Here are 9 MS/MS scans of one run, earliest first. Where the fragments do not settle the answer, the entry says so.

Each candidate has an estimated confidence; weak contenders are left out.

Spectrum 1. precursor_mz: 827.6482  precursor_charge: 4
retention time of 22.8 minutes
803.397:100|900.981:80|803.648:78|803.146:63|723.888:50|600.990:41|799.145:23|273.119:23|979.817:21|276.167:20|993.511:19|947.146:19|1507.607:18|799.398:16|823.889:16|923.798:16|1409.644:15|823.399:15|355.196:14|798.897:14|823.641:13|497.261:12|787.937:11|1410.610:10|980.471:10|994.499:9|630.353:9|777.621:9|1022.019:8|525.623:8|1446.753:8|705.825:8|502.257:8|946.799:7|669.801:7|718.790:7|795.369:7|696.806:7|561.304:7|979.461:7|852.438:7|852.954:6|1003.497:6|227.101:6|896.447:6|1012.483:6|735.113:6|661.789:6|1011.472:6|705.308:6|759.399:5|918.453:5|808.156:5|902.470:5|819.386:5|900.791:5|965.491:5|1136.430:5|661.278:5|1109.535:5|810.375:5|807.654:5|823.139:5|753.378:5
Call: SNAVS[Phospho]PTRNEENGAPEKPVEKPHEKPETR
ID confidence: 0.90
Other contenders: SNAVSPT[Phospho]RNEENGAPEKPVEKPHEKPETR (confidence 0.05)
Intensity explained: 72%
Organism: Mus musculus
Precursor neutral mass: 3306.564 Da
Peaks accounted for (first sequence): 276.167 is y2, 502.257 is y4, 630.353 is y5, 759.399 is y6, 896.447 is y7, 993.511 is y8, 497.261 is y8^2, 561.304 is y9^2, 1446.753 is y12, 723.888 is y12^2, 787.937 is y13^2, 525.623 is y13^3, 900.981 is y15^2, 600.990 is y15^3, 1022.019 is y18^2, 923.798 is y24^3, 979.461 is y25^3, 1012.483 is y26^3, 273.119 is b3, 718.790 is b13^2, 1507.607 is b14, 1011.472 is b27^3, 669.801 is b13-H3PO4^2, 1409.644 is b14-H3PO4, 980.471 is b19-H3PO4^2, 803.146 is precursor-H3PO4^4, 823.139 is precursor-H2O^4, 823.399 is precursor-NH3^4, 227.101 is internal PE, 355.196 is internal PEK, 803.397 is precursor-H3PO4^4+i, 803.648 is precursor-H3PO4^4+2i

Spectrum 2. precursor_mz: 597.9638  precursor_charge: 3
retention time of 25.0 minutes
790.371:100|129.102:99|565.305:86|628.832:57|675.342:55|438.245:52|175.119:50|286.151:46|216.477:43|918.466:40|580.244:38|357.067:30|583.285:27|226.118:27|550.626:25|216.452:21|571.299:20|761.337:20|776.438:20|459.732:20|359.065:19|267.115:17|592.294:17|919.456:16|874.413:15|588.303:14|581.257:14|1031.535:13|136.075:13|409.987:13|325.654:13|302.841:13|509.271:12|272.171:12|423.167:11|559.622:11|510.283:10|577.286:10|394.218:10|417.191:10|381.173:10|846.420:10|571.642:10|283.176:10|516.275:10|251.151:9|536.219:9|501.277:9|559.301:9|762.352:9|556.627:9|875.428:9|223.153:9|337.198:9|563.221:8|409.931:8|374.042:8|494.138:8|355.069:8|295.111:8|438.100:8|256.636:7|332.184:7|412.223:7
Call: T[Phospho]PRTPQLKDSSQTPR
ID confidence: 0.70
Other contenders: TPRT[Phospho]PQLKDSSQTPR (confidence 0.25)
Organism: Mus musculus
Precursor neutral mass: 1790.870 Da
Peaks accounted for (first sequence): 175.119 is y1, 272.171 is y2, 501.277 is y4, 588.303 is y5, 675.342 is y6, 790.371 is y7, 918.466 is y8, 459.732 is y8^2, 1031.535 is y9, 516.275 is y9^2, 628.832 is y11^2, 536.219 is b4, 761.337 is b6, 381.173 is b6^2, 874.413 is b7, 286.151 is y5-NH3^2, 571.299 is y10-H2O^2, 337.198 is b3-H3PO4, 438.245 is b4-H3PO4, 332.184 is b6-H3PO4^2, 776.438 is b7-H3PO4, 510.283 is b9-H3PO4^2, 846.420 is a7, 565.305 is precursor-H3PO4^3, 592.294 is precursor-NH3^3, 226.118 is internal PQ

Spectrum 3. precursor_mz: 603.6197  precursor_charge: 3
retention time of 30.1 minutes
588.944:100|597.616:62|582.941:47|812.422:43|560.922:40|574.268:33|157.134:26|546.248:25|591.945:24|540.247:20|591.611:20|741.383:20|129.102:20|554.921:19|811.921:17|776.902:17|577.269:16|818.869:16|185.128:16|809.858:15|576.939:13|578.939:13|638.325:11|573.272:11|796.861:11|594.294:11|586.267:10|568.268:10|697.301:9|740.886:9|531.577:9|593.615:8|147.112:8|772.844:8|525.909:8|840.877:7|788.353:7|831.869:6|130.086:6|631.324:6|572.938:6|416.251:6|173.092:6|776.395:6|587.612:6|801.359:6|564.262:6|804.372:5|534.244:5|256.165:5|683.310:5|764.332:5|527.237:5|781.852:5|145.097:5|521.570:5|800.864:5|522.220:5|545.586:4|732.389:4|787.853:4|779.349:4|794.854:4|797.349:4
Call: none found
Precursor neutral mass: 1807.837 Da

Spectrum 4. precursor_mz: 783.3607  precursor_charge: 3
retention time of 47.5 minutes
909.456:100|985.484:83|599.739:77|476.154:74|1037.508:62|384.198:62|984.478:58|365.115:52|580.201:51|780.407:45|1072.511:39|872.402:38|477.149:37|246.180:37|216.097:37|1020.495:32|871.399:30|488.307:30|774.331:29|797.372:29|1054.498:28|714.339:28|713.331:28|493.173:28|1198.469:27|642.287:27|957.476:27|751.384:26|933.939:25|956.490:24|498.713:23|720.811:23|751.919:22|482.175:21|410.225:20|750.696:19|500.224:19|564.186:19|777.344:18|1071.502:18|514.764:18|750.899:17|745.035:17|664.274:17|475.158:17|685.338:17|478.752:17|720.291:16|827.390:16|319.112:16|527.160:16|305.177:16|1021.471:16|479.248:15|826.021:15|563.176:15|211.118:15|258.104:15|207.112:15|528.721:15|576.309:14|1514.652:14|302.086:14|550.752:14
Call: ARSS[Phospho]PKSSDSDLQEYELEVK
ID confidence: 0.75
Other contenders: ARS[Phospho]SPKSSDSDLQEYELEVK (confidence 0.20)
Organism: Mus musculus
Precursor neutral mass: 2347.060 Da
Peaks accounted for (first sequence): 246.180 is y2, 488.307 is y4, 780.407 is y6, 909.456 is y7, 1037.508 is y8, 933.939 is y16^2, 482.175 is b4, 498.713 is b9^2, 1198.469 is b11, 599.739 is b11^2, 1020.495 is y8-NH3, 211.118 is b2-NH3, 384.198 is b4-H3PO4, 305.177 is b6-H3PO4^2, 550.752 is b11-H3PO4^2, 750.696 is precursor-H3PO4^3, 777.344 is precursor-H2O^3

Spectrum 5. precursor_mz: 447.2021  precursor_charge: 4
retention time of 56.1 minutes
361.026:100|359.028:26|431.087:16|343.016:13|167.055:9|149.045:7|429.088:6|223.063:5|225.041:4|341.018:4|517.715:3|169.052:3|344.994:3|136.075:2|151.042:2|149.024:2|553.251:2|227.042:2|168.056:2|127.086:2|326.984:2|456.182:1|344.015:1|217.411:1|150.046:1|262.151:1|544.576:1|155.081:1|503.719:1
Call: unknown
Precursor neutral mass: 1784.779 Da

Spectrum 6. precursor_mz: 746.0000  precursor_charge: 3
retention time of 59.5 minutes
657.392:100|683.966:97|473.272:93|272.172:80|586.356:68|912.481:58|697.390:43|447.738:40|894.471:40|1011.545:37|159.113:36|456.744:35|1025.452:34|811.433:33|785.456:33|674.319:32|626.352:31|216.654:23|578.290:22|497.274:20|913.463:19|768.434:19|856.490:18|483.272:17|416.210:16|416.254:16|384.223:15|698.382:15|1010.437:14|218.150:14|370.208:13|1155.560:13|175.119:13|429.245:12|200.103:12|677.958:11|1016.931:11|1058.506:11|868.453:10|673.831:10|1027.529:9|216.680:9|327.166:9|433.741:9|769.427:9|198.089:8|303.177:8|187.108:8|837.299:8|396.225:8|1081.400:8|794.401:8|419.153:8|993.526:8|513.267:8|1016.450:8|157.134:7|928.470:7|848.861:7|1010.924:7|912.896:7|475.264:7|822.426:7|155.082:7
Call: SVPQEEEIMPPSSLPSNNSR with a calcium ion in place of two protons (+37.947 Da); the site is not settled
ID confidence: 0.40
Other contenders: something else (confidence 0.60)
Precursor neutral mass: 2234.978 Da
Peaks accounted for: 175.119 is y1, 674.319 is y6, 1058.506 is y10, 1155.560 is y11, 578.290 is y11^2, 912.896 is y16^2, 1025.452 is y18^2, 683.966 is y18^3, 187.108 is b2, 837.299 is b7, 1081.400 is b9, 1016.450 is y18-H2O^2, 1016.931 is y18-NH3^2, 159.113 is a2

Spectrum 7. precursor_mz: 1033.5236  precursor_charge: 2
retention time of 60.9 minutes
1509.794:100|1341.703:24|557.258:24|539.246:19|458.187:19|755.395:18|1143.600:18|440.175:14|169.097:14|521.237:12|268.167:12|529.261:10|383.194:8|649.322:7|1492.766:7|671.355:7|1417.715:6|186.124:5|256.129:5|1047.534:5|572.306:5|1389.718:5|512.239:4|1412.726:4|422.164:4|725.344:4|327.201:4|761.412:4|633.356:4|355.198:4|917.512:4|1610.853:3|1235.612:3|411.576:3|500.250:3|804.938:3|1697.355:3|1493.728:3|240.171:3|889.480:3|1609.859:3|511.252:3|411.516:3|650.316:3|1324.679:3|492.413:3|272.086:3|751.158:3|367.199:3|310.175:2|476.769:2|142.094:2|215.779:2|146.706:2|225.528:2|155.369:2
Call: N[Deamidated]SSPAVPAPTPEGVQAVNTTK
ID confidence: 0.85
Other contenders: something else (confidence 0.15)
Intensity explained: 76%
Organism: Mus musculus
Precursor neutral mass: 2065.033 Da
Peaks accounted for: 633.356 is y6, 761.412 is y7, 917.512 is y9, 1143.600 is y11, 572.306 is y11^2, 1341.703 is y13, 671.355 is y13^2, 1412.726 is y14, 1509.794 is y15, 755.395 is y15^2, 804.938 is y16^2, 458.187 is b5, 557.258 is b6, 725.344 is b8, 1324.679 is y13-NH3, 1492.766 is y15-NH3, 272.086 is b3-H2O, 440.175 is b5-H2O, 539.246 is b6-H2O, 529.261 is a6, 169.097 is internal PA, 256.129 is internal SPA, 268.167 is internal PAV, 355.198 is internal SPAV, 367.199 is internal PAPT, 383.194 is internal PEGV, 511.252 is internal PEGVQ

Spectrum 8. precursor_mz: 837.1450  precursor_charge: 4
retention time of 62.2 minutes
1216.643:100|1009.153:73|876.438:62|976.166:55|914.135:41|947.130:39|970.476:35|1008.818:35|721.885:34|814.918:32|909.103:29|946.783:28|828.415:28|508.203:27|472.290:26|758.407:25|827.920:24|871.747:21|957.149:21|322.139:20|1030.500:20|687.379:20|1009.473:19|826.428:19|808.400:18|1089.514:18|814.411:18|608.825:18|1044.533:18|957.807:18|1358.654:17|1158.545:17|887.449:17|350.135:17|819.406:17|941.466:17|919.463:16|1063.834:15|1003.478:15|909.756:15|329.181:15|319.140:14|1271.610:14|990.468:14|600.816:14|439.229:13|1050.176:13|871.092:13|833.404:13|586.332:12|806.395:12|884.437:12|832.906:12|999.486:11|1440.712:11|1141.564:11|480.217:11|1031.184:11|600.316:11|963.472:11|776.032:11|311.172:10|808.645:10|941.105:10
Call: TGYGEINGNAGEREISLKSLS[Phospho]SDEATNPISR
ID confidence: 0.75
Other contenders: TGYGEINGNAGEREISLKS[Phospho]LSSDEATNPISR (confidence 0.05); something else (confidence 0.20)
Precursor neutral mass: 3344.551 Da
Peaks accounted for (first sequence): 472.290 is y4, 586.332 is y5, 687.379 is y6, 758.407 is y7, 887.449 is y8, 1089.514 is y10, 871.092 is y24^3, 909.103 is y25^3, 946.783 is y26^3, 1008.818 is y28^3, 322.139 is b3, 508.203 is b5, 1158.545 is y11-H3PO4, 1271.610 is y12-H3PO4, 1358.654 is y13-H3PO4, 350.135 is internal YGE, 1009.153 is y28^3+i

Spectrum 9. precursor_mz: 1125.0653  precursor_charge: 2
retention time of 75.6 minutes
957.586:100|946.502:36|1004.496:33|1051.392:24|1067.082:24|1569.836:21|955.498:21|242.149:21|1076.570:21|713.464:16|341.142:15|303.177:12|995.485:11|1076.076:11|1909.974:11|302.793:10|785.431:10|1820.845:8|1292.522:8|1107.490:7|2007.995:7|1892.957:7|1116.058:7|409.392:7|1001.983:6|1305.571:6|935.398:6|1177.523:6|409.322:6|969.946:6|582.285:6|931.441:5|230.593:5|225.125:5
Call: LQPSSS[Phospho]PETGLDPFPSRILK
ID confidence: 0.75
Other contenders: LQPSS[Phospho]SPETGLDPFPSRILK (confidence 0.05); LQPS[Phospho]SSPETGLDPFPSRILK (confidence 0.05)
Organism: Mus musculus
Precursor neutral mass: 2248.116 Da
Peaks accounted for (first sequence): 713.464 is y6, 957.586 is y8, 1569.836 is y14, 785.431 is y14^2, 2007.995 is y18, 1004.496 is y18^2, 242.149 is b2, 1177.523 is b11, 1292.522 is b12, 995.485 is b18^2, 1909.974 is y18-H3PO4, 955.498 is y18-H3PO4^2, 225.125 is b2-NH3, 582.285 is b6-H3PO4, 1076.076 is precursor-H3PO4^2, 1116.058 is precursor-H2O^2, 1076.570 is precursor-H3PO4^2+i

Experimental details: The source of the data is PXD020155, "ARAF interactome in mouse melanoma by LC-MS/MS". The sample under study is from Mus musculus. NP40 lysis; anti-ARAF immunoprecipitation with protein-A magnetic beads; on-bead trypsin/LysC digestion; C18 StageTip desalting; nanoLC on a 50 cm C18 column; Q Exactive HF-X, data-dependent top-20 HCD, label-free. Sample details: strain: NRAS-mutated mouse melanoma cells; material: cultured melanoma cells; medium: HAM F-12 with 10% fetal bovine serum; extract: anti-ARAF immunoprecipitation, on-bead tryptic digest. Enzyme used for proteolysis: trypsin. Measured on Q Exactive HF-X (HCD).